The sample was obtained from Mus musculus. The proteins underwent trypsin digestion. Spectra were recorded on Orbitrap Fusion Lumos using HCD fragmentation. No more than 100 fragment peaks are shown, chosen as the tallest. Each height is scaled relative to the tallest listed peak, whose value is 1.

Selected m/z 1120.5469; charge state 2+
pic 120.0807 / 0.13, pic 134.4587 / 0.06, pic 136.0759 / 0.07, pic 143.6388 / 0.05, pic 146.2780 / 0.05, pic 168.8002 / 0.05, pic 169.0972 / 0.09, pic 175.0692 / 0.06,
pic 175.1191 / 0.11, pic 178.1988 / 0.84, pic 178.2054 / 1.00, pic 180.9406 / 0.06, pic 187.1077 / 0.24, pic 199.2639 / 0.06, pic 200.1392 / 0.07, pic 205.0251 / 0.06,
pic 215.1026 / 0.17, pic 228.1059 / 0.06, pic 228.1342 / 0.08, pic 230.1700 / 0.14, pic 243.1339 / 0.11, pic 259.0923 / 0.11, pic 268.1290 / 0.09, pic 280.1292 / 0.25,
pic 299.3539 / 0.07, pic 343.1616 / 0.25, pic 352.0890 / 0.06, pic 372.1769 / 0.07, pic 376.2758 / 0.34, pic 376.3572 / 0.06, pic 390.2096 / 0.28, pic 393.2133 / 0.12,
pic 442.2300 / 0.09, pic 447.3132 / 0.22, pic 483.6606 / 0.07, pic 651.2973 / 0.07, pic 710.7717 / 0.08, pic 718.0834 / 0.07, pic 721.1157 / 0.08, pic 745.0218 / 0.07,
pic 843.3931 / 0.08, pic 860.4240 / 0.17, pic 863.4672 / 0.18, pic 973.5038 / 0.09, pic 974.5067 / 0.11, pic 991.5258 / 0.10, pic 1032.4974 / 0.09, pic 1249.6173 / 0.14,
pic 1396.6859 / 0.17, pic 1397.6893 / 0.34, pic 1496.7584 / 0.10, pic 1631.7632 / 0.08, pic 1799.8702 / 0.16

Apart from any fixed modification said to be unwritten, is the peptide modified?
No, there is none to report.

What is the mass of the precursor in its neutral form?
2239.079 Da, from (m/z − 1.00728) × 2.

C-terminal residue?
That is arginine (R).

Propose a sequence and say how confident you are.
DVQVSSEVFEFLQQVDSQR
ID confidence: 0.99

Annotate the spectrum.
imm F 120.08, y1 175.12, a2 187.11, b2 215.10, b3 343.16, y3 390.21, b4 442.23, y7-NH3 843.39, y7 860.42, y8 973.50, y8 isotope 974.51, y10 1249.62, y11 1396.69

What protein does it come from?
Protein mono-ADP-ribosyltransferase PARP14 (Parp14, Q2EMV9), residues 533 to 551.

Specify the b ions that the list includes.
b2, b3 and b4.

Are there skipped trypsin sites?
Zero.